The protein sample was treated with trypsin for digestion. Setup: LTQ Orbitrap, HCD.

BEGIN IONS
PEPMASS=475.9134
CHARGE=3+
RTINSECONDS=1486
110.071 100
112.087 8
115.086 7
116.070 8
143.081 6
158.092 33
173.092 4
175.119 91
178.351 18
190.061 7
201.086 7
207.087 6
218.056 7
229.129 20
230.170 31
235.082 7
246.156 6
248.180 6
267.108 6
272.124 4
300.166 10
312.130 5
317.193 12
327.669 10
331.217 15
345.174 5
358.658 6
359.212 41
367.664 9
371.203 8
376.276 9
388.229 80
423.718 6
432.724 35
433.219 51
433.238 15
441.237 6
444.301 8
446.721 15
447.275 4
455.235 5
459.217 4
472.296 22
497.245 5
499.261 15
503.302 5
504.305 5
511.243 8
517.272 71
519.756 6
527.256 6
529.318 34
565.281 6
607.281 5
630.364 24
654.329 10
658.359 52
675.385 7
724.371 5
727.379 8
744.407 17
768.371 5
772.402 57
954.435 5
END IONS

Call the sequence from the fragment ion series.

The precursor has m/z 475.9134 and charge 3+, which gives a neutral mass of 1424.718 Da.

Reading from the C-terminal end, the y series starts at water plus a proton (19.018):
y1 175.119: +156.101 = R
y2 246.156: +71.037 = A
y3 317.193: +71.037 = A
y4 388.229: +71.036 = A
y5 517.272: +129.043 = E
y6 654.329: +137.057 = H
y7 768.371: +114.042 = N
y 954.435: +186.064 = a gap (could be W, or A + D, or E + G, in either order)
What is left from the last y ion to MH+: 471.29 = a gap (could be E + L/I, after taking off the terminal +229.16, in either order)

b series | from N-terminus | start H+ (1.007):
b1 359.212: +358.205 = E with the terminal +229.16
b2 472.296: +113.084 = L/I
b3 529.318: +57.022 = G
b4 658.359: +129.041 = E
b5 772.402: +114.043 = N

Peptide: [TMT6plex]-EIGENHEAAAR | calculated mass: 1424.721 Da. Caveat: nothing in these steps tells L from I.

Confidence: near certain, 99%
Explained peaks: 110.071 imm(H), 112.087 imm(R-17), 115.086 int(AA-28), 143.081 int(AA), 158.092 y(1)-17, 173.092 int(EA-28), 175.119 y(1), 201.086 int(EA), 229.129 y(2)-17, 230.170 intact tag, 246.156 y(2), 267.108 int(HE), 272.124 int(EAA), 300.166 y(3)-17, 317.193 y(3), 327.669 y(6)^2+, 331.217 a(1), 359.212 b(1), 371.203 y(4)-17, 388.229 y(4), 444.301 a(2), 446.721 b(6)-17^2+, 455.235 b(6)^2+, 472.296 b(2), 499.261 y(5)-18, 511.243 b(7)-17^2+, 517.272 y(5), 519.756 b(7)^2+, 529.318 b(3), 630.364 a(4), 654.329 y(6), 658.359 b(4), 744.407 a(5), 768.371 y(7), 772.402 b(5), 954.435 y(9)